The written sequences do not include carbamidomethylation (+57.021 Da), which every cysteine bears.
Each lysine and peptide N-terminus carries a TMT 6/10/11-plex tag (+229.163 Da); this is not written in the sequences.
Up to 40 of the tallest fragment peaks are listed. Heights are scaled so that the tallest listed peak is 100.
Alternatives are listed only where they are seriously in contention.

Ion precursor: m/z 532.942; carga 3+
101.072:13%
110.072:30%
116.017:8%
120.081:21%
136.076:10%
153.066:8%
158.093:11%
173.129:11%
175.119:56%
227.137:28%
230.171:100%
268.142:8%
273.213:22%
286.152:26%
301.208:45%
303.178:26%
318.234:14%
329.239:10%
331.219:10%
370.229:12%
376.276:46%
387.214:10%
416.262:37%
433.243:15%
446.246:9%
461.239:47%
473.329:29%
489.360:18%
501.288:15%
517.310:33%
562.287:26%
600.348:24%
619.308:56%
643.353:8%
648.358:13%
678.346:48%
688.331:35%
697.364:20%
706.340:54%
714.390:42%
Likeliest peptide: ACTGSLNM[Oxidation]TLQR (prob. 0.99)
Modified residues: oxidation on M8 | Monoisotopic mass: 1595.7963 Da | Backbone bonds with an ion: 9 of 11 | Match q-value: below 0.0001 | Measured neutral mass: 1595.804 Da | Residues whose order the peaks leave open: L6-M8
Peaks accounted for:
ion	m/z
y1+ +R	175.119
y2+ +Q	303.178
y3+ +L	416.262
y4+ +T	517.310
b1+ +A	301.208
b2+ +C	461.239
b3+ +T	562.287
b4+ +G	619.308
b5+ +S	706.340
y1-NH3+	158.093
y2-NH3+	286.152
y5-CH4SO+	600.348
y6-CH4SO+	714.390
b5-H2O+	688.331
a1+	273.213
a2+	433.243
a5+	678.346
immonium Q	101.072
whole tag	230.171

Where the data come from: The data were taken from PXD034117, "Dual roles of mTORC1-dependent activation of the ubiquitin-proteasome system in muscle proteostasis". Sample source (organism): Mus musculus. Sample conditions: material: skeletal muscle. The peptides come from proteins digested with trypsin. The measurements were made on Q Exactive HF.